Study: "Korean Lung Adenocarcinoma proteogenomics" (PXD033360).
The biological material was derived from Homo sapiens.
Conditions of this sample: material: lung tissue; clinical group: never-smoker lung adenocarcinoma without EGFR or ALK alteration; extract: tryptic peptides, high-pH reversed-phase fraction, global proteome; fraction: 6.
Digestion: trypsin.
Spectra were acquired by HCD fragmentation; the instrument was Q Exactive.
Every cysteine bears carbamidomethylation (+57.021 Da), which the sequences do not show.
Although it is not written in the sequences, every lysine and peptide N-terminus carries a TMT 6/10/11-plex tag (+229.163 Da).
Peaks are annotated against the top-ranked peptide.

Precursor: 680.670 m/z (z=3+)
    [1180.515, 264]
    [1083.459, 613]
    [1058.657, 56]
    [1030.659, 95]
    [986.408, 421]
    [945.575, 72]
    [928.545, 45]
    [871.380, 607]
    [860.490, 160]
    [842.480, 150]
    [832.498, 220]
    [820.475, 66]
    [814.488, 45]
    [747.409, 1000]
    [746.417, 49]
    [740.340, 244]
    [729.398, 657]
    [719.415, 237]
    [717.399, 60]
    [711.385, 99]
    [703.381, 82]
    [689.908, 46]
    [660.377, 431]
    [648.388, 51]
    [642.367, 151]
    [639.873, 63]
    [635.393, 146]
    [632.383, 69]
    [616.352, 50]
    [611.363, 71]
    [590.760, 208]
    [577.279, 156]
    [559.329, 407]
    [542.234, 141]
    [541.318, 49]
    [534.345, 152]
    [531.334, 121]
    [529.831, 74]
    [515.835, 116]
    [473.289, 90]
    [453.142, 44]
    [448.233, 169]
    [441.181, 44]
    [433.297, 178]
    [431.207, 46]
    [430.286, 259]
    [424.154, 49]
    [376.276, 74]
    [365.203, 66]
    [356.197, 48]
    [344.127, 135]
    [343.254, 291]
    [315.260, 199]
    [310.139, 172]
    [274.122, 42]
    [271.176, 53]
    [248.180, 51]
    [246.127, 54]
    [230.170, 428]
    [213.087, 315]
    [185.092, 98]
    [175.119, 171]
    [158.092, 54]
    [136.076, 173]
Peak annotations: {"175.119": "y1 +R", "448.233": "y3 +CL", "577.279": "y4 +E", "740.340": "y5 +Y", "871.380": "y6 +M", "986.408": "y7 +D", "1083.459": "y8 +P", "542.234": "y8^2+", "1180.515": "y9 +P", "590.760": "y9^2+", "343.254": "b1 +I", "430.286": "b2 +S", "559.329": "b3 +E", "660.377": "b4 +T", "747.409": "b5 +S", "860.490": "b6 +L", "158.092": "y1-NH3", "271.176": "y2-NH3", "431.207": "y3-NH3", "541.318": "b3-H2O", "642.367": "b4-H2O", "729.398": "b5-H2O", "842.480": "b6-H2O", "315.260": "a1", "531.334": "a3", "632.383": "a4", "719.415": "a5", "832.498": "a6", "185.092": "internal-PD-CO", "213.087": "internal-PD", "246.127": "internal-CL-CO", "274.122": "internal-CL", "310.139": "internal-PPD", "344.127": "internal-PDM", "424.154": "internal-MYE", "441.181": "internal-PPDM", "453.142": "internal-YEC", "136.076": "Imm-Y", "230.170": "tag ion"}
ID: ISETSLPPDMYECLR (99%)
Elemental formula: C85[13C]4H143N20[15N]O29S2 | Theoretical neutral mass: 2038.9907 Da | Share of listed intensity explained: 82% | Bonds covered: 13 of 14 | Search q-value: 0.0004 | Neutral mass: 2038.988 Da | Residues the ladder does not order: C13-L14
Probable co-eluting peptide: LREIFGLYGQTTGK/3 at m/z 681.07, with y1 376.276, y2 433.297, y3 534.345, y4 635.393, y6 820.475, b6 945.575, b7 1058.657